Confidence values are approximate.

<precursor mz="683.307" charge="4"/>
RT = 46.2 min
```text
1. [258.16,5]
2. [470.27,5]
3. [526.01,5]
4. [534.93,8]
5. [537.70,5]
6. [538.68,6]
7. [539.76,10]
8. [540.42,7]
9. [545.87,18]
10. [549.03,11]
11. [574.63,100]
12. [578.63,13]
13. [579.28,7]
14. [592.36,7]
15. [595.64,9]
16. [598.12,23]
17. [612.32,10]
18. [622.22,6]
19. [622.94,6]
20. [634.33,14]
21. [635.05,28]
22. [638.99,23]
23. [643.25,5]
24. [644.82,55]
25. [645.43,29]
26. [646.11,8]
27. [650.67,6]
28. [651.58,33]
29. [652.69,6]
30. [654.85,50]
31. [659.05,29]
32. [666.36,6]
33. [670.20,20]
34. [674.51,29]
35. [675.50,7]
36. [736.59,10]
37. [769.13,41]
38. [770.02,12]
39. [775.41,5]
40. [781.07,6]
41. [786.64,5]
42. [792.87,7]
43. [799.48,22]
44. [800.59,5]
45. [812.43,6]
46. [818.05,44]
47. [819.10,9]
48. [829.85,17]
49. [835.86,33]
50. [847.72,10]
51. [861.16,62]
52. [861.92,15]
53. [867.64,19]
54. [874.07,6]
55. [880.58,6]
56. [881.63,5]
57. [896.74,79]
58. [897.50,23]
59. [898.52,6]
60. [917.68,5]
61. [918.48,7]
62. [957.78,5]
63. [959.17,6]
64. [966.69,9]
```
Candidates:
- LLKEGEEPTVY[+79.9663]SDDEEPKDETAR (confidence 0.50)
- LLKEGEEPTVYS[+79.9663]DDEEPKDETAR (confidence 0.30)
The doubt is over which residue is modified.
Source protein: Membrane-associated progesterone receptor component 1 (Pgrmc1, O55022); Residues: 170-192; Neutral mass: 2729.199 Da
Ions assigned under the best match:
mz,ion
896.74,b8
644.82,y16+++
818.05,y13++
799.48,b7
670.20,b11++ or b6
867.64,y14++
545.87,y13+++
549.03,b10++
595.64,y10++
966.69,y16++
800.59,b7 13C

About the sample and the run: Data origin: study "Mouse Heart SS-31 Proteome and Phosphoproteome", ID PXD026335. Biological source: Mus musculus. The sample: material: heart; extract: phosphopeptide enrichment (Fe-IMAC); method: LTQ Orbitrap Velos, CID ion trap MS/MS. The digest was prepared with trypsin. Fragmentation technique: CID. Expect fragment mass errors of up to 0.5 m/z.